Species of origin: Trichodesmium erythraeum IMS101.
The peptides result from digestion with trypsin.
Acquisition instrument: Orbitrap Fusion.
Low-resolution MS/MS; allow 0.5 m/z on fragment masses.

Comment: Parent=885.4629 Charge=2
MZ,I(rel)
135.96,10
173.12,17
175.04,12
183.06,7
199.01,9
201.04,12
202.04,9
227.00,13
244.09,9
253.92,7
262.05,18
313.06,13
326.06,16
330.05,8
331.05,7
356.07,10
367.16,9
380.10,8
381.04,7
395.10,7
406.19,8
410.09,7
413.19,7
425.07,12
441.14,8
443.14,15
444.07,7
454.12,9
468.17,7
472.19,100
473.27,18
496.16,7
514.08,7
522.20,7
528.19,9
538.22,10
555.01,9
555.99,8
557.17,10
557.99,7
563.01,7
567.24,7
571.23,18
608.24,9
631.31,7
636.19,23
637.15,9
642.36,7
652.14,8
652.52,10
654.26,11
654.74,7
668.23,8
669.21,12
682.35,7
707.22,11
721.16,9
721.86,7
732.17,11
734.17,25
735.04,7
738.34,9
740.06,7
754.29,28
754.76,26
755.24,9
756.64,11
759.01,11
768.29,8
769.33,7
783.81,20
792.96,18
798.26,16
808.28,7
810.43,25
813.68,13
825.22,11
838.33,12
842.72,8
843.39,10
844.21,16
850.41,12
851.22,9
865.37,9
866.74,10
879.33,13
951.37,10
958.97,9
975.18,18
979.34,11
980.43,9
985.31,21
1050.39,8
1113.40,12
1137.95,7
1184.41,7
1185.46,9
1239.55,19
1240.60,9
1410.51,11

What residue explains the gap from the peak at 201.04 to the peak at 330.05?
A gap of 129.01 fits glutamate (E), residue mass 129.04.

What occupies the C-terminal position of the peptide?
K = lysine.

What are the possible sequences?
SLENSPEESLIVPIDK, probability 99%

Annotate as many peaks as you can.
{"472.19": "y4", "1239.55": "y11", "262.05": "y2", "473.27": "y4 isotope", "571.23": "y5", "173.12": "a2", "201.04": "b2", "1240.60": "y11 isotope", "244.09": "y2-H2O", "330.05": "b3", "183.06": "b2-H2O", "654.74": "y12-H2O++", "514.08": "b5-NH3"}